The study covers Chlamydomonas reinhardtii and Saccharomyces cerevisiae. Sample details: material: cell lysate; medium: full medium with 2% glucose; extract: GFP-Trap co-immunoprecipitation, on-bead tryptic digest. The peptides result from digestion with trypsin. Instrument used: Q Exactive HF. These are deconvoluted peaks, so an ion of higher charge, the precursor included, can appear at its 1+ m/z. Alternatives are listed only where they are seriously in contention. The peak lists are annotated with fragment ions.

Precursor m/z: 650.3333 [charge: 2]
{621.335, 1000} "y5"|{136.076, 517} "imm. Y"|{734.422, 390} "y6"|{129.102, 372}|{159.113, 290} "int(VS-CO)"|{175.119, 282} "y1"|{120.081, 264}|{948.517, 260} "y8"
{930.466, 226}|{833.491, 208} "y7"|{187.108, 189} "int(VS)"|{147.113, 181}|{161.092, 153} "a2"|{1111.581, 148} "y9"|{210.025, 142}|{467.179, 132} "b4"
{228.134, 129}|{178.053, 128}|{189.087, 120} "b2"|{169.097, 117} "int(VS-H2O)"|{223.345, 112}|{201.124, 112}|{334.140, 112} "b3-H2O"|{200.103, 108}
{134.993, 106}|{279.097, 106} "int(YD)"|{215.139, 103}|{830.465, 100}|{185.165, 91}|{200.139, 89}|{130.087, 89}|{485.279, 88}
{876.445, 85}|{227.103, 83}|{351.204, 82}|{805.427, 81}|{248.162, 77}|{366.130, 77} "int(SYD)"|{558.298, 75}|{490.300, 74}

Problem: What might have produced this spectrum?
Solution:
1) TSYDVLPVSYR - very high

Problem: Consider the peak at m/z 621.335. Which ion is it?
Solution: The m/z 621.335 peak is y5, meaning the last 5 residues (PVSYR), charge 1+.

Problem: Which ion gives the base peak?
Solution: m/z 621.335: y5, the last 5 residues (PVSYR), charge 1+.